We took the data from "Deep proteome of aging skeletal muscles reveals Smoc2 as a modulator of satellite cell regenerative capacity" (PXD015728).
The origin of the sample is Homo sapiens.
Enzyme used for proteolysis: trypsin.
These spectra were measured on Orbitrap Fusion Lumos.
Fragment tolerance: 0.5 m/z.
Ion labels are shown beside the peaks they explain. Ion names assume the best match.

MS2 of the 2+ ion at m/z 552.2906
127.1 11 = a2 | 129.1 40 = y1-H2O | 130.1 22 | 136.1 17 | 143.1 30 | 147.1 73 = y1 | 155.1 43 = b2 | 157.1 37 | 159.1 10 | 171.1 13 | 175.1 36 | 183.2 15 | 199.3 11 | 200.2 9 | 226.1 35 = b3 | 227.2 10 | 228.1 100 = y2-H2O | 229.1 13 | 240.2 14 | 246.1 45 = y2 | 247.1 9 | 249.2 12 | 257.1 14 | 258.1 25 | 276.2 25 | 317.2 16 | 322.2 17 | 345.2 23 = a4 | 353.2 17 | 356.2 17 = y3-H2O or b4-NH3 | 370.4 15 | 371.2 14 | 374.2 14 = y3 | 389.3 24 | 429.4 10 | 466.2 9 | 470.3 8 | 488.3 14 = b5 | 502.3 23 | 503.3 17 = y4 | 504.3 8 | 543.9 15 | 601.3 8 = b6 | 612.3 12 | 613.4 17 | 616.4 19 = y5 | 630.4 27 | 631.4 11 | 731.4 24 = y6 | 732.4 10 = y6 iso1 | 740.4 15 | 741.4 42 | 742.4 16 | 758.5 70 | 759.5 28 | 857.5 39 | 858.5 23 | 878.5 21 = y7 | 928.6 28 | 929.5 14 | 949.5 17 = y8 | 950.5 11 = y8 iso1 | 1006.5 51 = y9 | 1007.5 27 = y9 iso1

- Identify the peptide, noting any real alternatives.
  PGAFDLEQVK
P(correct): 90%
Other candidates: REAMQNKAR (5%)
Different peptides fit this precursor.

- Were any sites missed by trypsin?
  None.

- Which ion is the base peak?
  m/z 228.1 is assigned as y2-H2O, that is, the last 2 residues (VK), charge 1+ after loss of water.

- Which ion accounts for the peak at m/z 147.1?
  The signal at m/z 147.1 corresponds to y1, namely the last residue (K), charge 1+.

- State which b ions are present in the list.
  b2, b3, b5 and b6.